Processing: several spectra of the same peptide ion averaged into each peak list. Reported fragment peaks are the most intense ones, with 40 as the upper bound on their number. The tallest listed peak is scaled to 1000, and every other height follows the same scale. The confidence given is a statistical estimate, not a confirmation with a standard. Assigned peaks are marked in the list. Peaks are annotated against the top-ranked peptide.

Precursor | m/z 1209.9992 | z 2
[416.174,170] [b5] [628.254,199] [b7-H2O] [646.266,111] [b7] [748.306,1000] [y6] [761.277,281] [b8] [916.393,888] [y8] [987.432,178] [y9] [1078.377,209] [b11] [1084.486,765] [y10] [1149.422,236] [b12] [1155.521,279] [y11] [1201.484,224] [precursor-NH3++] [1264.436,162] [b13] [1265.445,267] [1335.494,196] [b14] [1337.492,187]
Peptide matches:
* GASAETEDADMADAPAPAPMEEDK (confidence 0.90)
PTMs: none; Intensity explained: 92%; Bonds covered: 10 of 23

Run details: Source organism: Zea mays. Fragmented by CID.